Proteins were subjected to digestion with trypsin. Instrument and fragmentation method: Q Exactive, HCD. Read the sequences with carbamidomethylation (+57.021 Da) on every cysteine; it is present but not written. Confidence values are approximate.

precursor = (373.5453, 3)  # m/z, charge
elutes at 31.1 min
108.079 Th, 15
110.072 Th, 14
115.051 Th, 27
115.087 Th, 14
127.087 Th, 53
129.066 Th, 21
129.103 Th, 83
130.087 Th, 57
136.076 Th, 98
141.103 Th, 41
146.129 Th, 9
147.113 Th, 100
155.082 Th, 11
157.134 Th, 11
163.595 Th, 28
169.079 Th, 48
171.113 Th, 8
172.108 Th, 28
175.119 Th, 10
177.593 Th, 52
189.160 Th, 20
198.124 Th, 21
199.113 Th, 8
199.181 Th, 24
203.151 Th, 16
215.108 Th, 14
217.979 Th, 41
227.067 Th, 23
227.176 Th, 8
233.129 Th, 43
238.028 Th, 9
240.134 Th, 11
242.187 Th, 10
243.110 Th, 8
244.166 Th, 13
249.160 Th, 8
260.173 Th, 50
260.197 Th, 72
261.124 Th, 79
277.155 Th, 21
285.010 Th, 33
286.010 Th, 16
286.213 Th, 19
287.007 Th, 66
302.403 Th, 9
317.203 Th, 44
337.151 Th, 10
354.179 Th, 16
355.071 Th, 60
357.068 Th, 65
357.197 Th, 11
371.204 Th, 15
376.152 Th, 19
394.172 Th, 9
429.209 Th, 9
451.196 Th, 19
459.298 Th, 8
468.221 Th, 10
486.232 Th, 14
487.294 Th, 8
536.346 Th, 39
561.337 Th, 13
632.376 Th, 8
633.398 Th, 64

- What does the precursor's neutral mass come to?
  Taking the proton mass 1.00728 off the m/z and then multiplying by 3 gives 1117.614 Da.

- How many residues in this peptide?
  Residue count: 8.

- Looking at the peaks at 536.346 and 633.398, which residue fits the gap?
  For a gap of 97.052, the match is proline (P), with residue mass 97.053.

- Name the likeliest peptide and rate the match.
  K[+114.0429]QDPYLLK (near certain, 98%)

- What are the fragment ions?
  [(129.103, "y1-H2O"), (130.087, "y1-NH3"), (136.076, "immonium Y"), (147.113, "y1"), (177.593, "b2-NH3²⁺"), (242.187, "y2-H2O"), (260.197, "y2"), (317.203, "y5²⁺"), (354.179, "b2-NH3"), (371.204, "b2"), (376.152, "int. DPY"), (468.221, "b3-H2O"), (486.232, "b3"), (487.294, "int. PYLL"), (536.346, "y4"), (633.398, "y5")]

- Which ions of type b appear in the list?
  b2 and b3.

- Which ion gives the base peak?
  It is y1 at m/z 147.113: the last residue (K), charge 1+.

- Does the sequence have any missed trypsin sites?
  It has none.

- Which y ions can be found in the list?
  y1, y2, y4 and y5.